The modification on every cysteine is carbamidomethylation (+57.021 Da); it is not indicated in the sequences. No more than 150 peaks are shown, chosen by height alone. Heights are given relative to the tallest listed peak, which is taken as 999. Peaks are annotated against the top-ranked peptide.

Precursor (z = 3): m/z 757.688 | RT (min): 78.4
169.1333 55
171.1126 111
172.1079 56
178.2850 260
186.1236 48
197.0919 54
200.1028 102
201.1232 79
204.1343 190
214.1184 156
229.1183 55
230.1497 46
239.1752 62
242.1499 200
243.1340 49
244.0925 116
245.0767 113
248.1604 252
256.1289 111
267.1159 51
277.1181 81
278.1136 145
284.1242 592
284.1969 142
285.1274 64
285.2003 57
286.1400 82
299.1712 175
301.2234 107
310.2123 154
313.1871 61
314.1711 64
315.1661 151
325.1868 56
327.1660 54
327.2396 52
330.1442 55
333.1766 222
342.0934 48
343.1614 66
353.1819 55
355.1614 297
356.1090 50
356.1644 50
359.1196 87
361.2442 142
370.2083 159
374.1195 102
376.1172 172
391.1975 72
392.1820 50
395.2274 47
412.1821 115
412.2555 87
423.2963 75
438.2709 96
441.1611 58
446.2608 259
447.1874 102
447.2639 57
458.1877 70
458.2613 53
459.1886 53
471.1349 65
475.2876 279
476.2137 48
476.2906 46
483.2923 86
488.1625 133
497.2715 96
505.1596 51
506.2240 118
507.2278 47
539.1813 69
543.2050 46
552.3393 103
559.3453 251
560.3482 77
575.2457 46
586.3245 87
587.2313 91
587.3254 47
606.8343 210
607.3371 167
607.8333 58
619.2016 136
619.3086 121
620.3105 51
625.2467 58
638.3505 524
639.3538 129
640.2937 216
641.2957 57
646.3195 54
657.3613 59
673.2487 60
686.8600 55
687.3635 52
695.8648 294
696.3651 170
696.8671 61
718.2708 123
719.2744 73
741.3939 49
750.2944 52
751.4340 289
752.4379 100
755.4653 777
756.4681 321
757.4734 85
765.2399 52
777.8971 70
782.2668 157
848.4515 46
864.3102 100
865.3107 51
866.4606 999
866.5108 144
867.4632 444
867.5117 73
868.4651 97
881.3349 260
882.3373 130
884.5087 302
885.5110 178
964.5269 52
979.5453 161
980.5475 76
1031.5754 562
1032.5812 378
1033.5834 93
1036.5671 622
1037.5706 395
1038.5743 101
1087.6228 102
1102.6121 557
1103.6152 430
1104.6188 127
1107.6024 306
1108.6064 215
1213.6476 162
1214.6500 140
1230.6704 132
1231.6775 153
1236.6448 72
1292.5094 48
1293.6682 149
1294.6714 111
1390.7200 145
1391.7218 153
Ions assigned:
248.1604	y2 +TK
361.2442	y3 +L
475.2876	y4 +N
638.3505	y5 +Y
751.4340	y6 +I
866.4606	y7 +D
979.5453	y8 +I
1036.5671	y9 +G
1107.6024	y10 +A
1236.6448	y11 +E
1293.6682	y12 +G
1390.7200	y13 +P
695.8648	y13++
214.1184	b2 +VN
343.1614	b3 +E
458.1877	b4 +D
587.2313	b5 +E
718.2708	b6 +M
881.3349	b7 +Y
1292.5094	b12
230.1497	y2-H2O
458.2613	y4-NH3
848.4515	y7-H2O
686.8600	y13-H2O++
197.0919	b2-NH3
441.1611	b4-NH3
864.3102	b7-NH3
186.1236	a2
315.1661	a3
242.1499	internal AGI
284.1242	internal PGE
286.1400	internal GID
355.1614	internal PGEA
356.1090	internal EDE-H2O
359.1196	internal NED
374.1195	internal EDE
376.1172	internal DEM
391.1975	internal IYN
392.1820	internal DIY
412.1821	internal PGEAG
447.1874	internal YPGE
488.1625	internal NEDE
505.1596	internal EDEM
506.2240	internal DIYN
539.1813	internal DEMY
285.1274	internal PGE isotope
356.1644	internal PGEA isotope
476.2906	y4 isotope
507.2278	internal DIYN isotope
639.3538	y5 isotope
687.3635	y13-H2O++ isotope
696.3651	y13++ isotope
696.8671	y13++ 2nd isotope
719.2744	b6 isotope
752.4379	y6 isotope
865.3107	b7-NH3 isotope
867.4632	y7 isotope
868.4651	y7 2nd isotope
882.3373	b7 isotope
980.5475	y8 isotope
1037.5706	y9 isotope
1038.5743	y9 2nd isotope
1108.6064	y10 isotope
1294.6714	y12 isotope
1391.7218	y13 isotope
Candidate: VNEDEMYPGEAGIDIYNLTK
Estimated probability: 99%
Modified residues: none | Elemental formula: C99H151N23O36S | Theoretical neutral mass: 2270.0413 Da | Matched intensity: 49% | Cleavages seen: 17 of 19 | Neutral mass: 2270.042 Da

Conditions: Sample source (organism): Escherichia coli. Sample details: run type: fraction series; strain: K12; material: affinity pull-down eluate from cell lysate; genotype: SPA-tagged nusG; treatment: anti-FLAG pull-down, bait NusG; extract: sulfo-SDA crosslinked tryptic peptides, peptide size exclusion fraction; fraction: SEC fraction 10. Digestion enzyme: trypsin. The experiment used Orbitrap Fusion Lumos as its mass spectrometer.